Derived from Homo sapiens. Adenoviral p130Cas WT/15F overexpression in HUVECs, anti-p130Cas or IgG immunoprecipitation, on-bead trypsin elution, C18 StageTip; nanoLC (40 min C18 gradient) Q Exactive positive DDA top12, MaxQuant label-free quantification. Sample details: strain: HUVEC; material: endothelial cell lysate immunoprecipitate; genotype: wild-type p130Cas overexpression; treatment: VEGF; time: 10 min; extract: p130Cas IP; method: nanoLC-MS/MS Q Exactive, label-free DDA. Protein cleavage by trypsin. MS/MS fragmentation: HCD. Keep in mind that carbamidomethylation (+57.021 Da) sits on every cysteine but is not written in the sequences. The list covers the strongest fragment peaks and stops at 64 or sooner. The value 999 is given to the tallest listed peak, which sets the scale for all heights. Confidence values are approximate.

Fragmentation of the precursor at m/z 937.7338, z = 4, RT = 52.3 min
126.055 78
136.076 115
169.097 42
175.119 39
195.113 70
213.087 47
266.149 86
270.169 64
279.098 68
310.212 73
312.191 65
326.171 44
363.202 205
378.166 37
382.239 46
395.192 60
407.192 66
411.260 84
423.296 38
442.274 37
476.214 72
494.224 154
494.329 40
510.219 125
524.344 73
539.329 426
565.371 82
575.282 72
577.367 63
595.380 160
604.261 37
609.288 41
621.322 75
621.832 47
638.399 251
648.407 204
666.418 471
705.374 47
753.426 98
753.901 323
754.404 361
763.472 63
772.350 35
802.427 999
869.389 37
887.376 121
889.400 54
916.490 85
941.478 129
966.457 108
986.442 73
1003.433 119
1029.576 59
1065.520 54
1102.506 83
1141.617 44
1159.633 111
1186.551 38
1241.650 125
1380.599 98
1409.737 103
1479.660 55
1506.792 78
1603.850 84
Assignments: 802.427 (y15(2+)), 666.418 (b7), 539.329 (y5), 754.404 (y14(2+) M+1), 753.901 (y14(2+)), 638.399 (y6), 363.202 (int. APPP), 648.407 (b7-H2O), 595.380 (b6), 494.224 (int. PPPDS), 510.219 (int. PPAED), 1241.650 (y11), 136.076 (Y immonium), 1159.633 (b12), 1409.737 (y13), 753.426 (y7), 266.149 (int. APP), 916.490 (y8), 1603.850 (y15), 411.260 (b4), 565.371 (int. PLVLAA), 1506.792 (y14), 310.212 (int. PLV), 524.344 (b5), 575.282 (int. PPPAPD), 195.113 (int. PP), 279.098 (int. YD), 407.192 (int. PPPD), 312.191 (b3), 270.169 (y5(2+)), 763.472 (b8), 577.367 (b6-H2O), 395.192 (int. PPAE), 1029.576 (y9), 213.087 (int. PD), 705.374 (y13(2+)), 326.171 (int. PDL), 1141.617 (b12-H2O), 169.097 (int. AP), 609.288 (int. PPAEDV), 494.329 (int. PLVLA), 175.119 (y1), 423.296 (int. PLVL), 378.166 (int. DVY), 442.274 (y4), 604.261 (int. PDLYD)
Call: TPLVLAAPPPDSPPAEDVYDVPPPAPDLYDVPPGLR
Confidence: confident, 99%
Chemical formula: C174H263N39O53 | Bond coverage: 18 of 35 | Protein: Breast cancer anti-estrogen resistance protein 1 (BCAR1, P56945) | Location: 344-379 | Neutral mass: 3746.906 Da | Order not shown by the fragments: T1-L3, P9-S12, P13-V21, P24-A25, P26-D27, P33-L35